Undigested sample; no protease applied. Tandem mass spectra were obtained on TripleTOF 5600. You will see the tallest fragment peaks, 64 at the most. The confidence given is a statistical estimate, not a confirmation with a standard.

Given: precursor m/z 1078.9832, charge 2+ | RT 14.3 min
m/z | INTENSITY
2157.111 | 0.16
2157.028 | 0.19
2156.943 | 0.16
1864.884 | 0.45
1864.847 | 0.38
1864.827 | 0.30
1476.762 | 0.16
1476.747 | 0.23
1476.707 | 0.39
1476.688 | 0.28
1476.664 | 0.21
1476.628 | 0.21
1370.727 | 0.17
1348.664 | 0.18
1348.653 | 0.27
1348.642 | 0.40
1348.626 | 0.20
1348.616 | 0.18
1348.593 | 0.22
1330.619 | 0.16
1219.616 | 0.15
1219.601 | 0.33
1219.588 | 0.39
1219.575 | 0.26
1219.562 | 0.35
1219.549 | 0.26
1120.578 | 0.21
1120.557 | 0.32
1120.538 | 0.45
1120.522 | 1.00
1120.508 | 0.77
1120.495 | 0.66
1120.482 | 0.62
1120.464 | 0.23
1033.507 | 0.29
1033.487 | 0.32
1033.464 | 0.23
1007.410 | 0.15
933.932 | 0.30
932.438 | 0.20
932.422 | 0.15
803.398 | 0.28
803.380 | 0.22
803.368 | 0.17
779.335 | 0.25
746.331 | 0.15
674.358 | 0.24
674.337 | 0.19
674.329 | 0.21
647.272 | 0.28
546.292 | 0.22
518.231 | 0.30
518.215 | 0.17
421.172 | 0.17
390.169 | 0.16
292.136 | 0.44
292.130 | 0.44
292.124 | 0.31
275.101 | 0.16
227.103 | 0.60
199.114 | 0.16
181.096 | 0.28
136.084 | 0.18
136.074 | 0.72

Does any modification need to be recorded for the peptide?
Modifications to report: none.

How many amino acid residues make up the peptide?
The peptide has 17 residues.

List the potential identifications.
YQPEYQEVSTEEQREEI - 0.99

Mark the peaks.
136.074 imm Y, 275.101 b2-NH3, 292.130 b2, 390.169 internal-PEY, 421.172 internal-EYQ, 518.231 b4, 546.292 y4, 647.272 internal-PEYQE, 803.398 y6, 932.438 y7, 1033.487 y8, 1120.508 y9, 1219.575 y10, 1330.619 y11-H2O, 1348.626 y11, 1476.688 y12

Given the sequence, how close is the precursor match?
The m/z calculates to 1078.9846, so the error is -1.3 ppm.

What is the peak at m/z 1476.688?
The peak at m/z 1476.688 comes from y12, that is, the last 12 residues (QEVSTEEQREEI), charge 1+.

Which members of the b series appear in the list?
b2 and b4.